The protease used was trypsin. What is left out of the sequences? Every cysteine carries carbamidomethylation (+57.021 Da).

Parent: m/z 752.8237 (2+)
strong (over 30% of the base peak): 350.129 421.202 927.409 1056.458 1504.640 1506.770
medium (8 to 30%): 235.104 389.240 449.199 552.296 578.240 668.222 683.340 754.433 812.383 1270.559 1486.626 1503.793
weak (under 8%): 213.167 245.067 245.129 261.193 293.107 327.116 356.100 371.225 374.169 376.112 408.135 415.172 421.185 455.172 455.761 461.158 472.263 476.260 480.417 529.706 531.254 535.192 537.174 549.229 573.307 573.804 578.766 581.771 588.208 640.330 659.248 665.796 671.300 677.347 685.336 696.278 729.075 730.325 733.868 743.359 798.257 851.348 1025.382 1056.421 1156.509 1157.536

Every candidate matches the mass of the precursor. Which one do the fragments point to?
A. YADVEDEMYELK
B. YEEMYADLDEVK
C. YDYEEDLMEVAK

A fits best. The matched b and y ions number 12 for A, 1 for B and 1 for C.

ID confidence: 99%
Peak annotations: 389.24 = y3, 552.30 = y4, 683.34 = y5, 812.38 = y6, 927.41 = y7, 1056.46 = y8, 1270.56 = y10, 671.30 = y11^2, 235.10 = b2, 350.13 = b3, 449.20 = b4, 578.24 = b5, 371.23 = y3-H2O, 1504.64 = precursor, 376.11 = int DEM